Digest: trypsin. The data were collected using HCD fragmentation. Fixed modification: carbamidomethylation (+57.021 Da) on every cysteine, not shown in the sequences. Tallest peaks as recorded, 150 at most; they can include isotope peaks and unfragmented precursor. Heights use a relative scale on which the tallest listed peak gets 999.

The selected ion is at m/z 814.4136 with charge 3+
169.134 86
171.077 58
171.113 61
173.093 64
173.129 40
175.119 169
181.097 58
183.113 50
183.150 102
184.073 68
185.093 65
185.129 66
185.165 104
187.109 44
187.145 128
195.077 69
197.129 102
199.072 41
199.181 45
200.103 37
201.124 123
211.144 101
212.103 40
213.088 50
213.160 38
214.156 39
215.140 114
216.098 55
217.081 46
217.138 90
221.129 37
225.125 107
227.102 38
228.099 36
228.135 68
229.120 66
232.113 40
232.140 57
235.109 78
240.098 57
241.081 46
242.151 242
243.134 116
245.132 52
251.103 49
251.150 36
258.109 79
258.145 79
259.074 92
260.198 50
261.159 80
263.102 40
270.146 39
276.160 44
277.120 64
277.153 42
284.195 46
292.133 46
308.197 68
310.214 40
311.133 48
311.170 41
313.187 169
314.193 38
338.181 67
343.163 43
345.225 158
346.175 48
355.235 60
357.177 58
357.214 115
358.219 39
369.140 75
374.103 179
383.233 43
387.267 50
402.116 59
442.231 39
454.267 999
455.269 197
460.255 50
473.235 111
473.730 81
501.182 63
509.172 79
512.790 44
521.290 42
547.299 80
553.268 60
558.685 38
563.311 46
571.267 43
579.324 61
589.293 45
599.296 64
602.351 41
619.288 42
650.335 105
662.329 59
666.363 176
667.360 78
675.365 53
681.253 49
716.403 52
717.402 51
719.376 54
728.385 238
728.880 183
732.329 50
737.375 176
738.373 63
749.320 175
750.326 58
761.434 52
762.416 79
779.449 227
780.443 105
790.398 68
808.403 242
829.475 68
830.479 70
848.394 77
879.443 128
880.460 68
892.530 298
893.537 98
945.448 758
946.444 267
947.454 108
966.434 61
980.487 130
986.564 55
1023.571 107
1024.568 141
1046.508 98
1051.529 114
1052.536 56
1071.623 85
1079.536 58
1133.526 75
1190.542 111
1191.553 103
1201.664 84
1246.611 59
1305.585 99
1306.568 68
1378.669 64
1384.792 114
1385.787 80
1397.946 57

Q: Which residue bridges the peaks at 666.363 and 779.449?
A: The gap equals 113.086 and corresponds to leucine or isoleucine (L/I), which has a residue mass of 113.084.

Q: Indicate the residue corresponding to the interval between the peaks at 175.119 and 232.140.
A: The step is 57.021; glycine (G) has residue mass 57.021 and matches it.

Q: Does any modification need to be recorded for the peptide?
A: No modification to report.

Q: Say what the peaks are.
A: 175.12 is y1 +R, 232.14 is y2 +G, 345.23 is y3 +I, 460.26 is y4 +D, 589.29 is y5 +E, 749.32 is y6 +C, 848.39 is y7 +V, 945.45 is y8 +P, 473.24 is y8 2+, 1046.51 is y9 +T, 1133.53 is y10 +S, 1190.54 is y11 +G, 1305.59 is y12 +D, 201.12 is b2 +SL, 338.18 is b3 +H, 553.27 is b5 +TN, 666.36 is b6 +L, 779.45 is b7 +L, 892.53 is b8 +L, 1023.57 is b9 +M, 879.44 is y16-H2O 2+, 183.11 is b2-H2O, 761.43 is b7-H2O, 762.42 is b7-NH3, 173.13 is a2, 808.40 is p-H2O 3+, 343.16 is int GSTP, 358.22 is int LLM, 750.33 is y6 iso1, 893.54 is b8 iso1, 946.44 is y8 iso1, 947.45 is y8 iso2, 1191.55 is y11 iso1

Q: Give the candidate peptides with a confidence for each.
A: SLHTNLLLMLDGSTPVCEDIGR, near certain

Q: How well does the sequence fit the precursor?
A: Taking 814.4103 as the calculated m/z, the error equals +4.1 ppm.

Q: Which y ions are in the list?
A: y1, y2, y3, y4, y5, y6, y7, y8, y9, y10, y11 and y12.

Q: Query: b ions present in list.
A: b2, b3, b5, b6, b7, b8 and b9.

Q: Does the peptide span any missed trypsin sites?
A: Count: 0.